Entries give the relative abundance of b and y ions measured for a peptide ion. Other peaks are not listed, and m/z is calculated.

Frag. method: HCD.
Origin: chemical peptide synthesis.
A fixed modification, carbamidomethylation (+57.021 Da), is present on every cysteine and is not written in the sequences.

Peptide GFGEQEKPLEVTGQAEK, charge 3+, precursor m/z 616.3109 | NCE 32
[147.113,21] y1, [205.097,14] b2
[262.119,4] b3, [276.155,8] y2
[317.164,7] y6++, [347.193,16] y3
[391.161,4] b4, [475.251,4] y4
[532.273,43] y5, [536.288,18] y10++
[558.272,3] b10++, [600.335,19] y11++
[607.806,4] b11++, [633.320,65] y6
[664.856,12] y12++, [732.389,40] y7
[861.431,27] y8, [974.515,10] y9
[1071.568,100] y10, [1115.537,5] b10
[1199.663,3] y11

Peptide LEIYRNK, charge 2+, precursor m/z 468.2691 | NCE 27
[147.113,11] y1, [243.134,57] b2
[261.156,2] y2, [347.206,22] y5++
[356.218,3] b3, [395.216,1] b6++
[411.727,20] y6++, [417.257,7] y3
[580.320,41] y4, [675.382,6] b5
[693.404,100] y5, [789.425,4] b6
[822.447,29] y6

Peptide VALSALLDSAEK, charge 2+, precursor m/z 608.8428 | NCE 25
[147.113,6] y1, [171.113,100] b2
[276.155,4] y2, [284.197,40] b3
[347.193,4] y3, [371.229,20] b4
[388.213,1] y7++, [423.732,2] y8++
[434.225,15] y4, [442.266,24] b5
[467.248,2] y9++, [523.790,46] y10++
[549.251,38] y5, [555.350,16] b6
[559.309,3] y11++, [662.336,58] y6
[668.434,5] b7, [775.420,59] y7
[783.461,2] b8, [846.457,49] y8
[870.493,1] b9, [933.489,92] y9
[941.530,1] b10, [1046.573,52] y10
[1070.573,1] b11, [1117.610,15] y11